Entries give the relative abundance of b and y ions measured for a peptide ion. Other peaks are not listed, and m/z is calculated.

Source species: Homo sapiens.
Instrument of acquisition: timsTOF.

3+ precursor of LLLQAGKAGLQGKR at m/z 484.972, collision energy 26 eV
[
  613.870: I = 999 y12²⁺
  493.299: I = 586 y10²⁺
  301.193: I = 453 y5²⁺
  670.412: I = 367 y13²⁺
  729.437: I = 364 y7
  227.175: I = 303 b2
  557.328: I = 303 y11²⁺
  985.590: I = 294 y10
  724.472: I = 211 b7
]

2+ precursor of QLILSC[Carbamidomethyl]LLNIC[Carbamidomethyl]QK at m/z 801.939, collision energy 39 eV
[
  355.234: I = 999 b3
  435.202: I = 623 y3
  775.413: I = 463 y6
  888.497: I = 424 y7
  662.329: I = 386 y5
  548.286: I = 313 y4
  468.318: I = 242 b4
  1248.644: I = 199 y10
  1135.560: I = 191 y9
  715.381: I = 185 b6
  555.350: I = 171 b5
  275.171: I = 165 y2
  242.150: I = 160 b2
  941.549: I = 140 b8
  828.465: I = 132 b7
  1048.528: I = 132 y8
  1055.592: I = 132 b9
  1361.728: I = 110 y11
]

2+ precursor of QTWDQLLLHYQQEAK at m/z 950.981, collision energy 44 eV
[
  230.114: I = 999 b2
  903.432: I = 710 y7
  1016.516: I = 525 y8
  766.373: I = 474 y6
  885.446: I = 459 b7
  659.278: I = 400 b5
  603.310: I = 385 y5
  475.251: I = 326 y4
  772.362: I = 326 b6
  1129.600: I = 274 y9
  531.220: I = 215 b4
]

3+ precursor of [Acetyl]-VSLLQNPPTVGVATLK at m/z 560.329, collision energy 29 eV
[
  612.851: I = 999 y12²⁺
  342.202: I = 625 b3
  455.286: I = 380 b4
  229.118: I = 212 b2
  669.393: I = 172 y13²⁺
  1224.695: I = 161 y12
]

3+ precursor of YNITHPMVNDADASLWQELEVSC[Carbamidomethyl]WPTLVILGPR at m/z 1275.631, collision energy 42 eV
[
  1692.307: I = 999 b29²⁺
  555.361: I = 970 y5
  1151.693: I = 883 y10
  329.193: I = 811 y3
  1043.470: I = 796 b18²⁺
  1257.584: I = 579 b22²⁺
  654.430: I = 463 y6
  1497.825: I = 333 y13
]

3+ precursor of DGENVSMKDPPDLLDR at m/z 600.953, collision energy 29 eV
[
  825.446: I = 999 y7
  693.358: I = 978 y12²⁺
  413.227: I = 889 y7²⁺
  814.901: I = 738 y14²⁺
  699.814: I = 732 b13²⁺
  403.230: I = 544 y3
  631.341: I = 518 y5
  733.282: I = 481 b7
  750.380: I = 481 y13²⁺
  302.098: I = 471 b3
  643.824: I = 471 y11²⁺
  416.141: I = 455 b4
  1398.621: I = 434 b13
  534.788: I = 403 y9²⁺
  843.412: I = 403 y15²⁺
  488.706: I = 387 b9²⁺
  537.232: I = 387 b10²⁺
  515.210: I = 382 b5
  602.242: I = 371 b6
  516.314: I = 361 y4
  600.308: I = 350 y10²⁺
  1170.510: I = 319 b11
  364.701: I = 288 y6²⁺
  756.356: I = 288 b14²⁺
  1068.568: I = 272 y9
  940.473: I = 256 y8
  861.377: I = 214 b8
  976.404: I = 194 b9
  728.394: I = 162 y6
  1286.641: I = 141 y11
]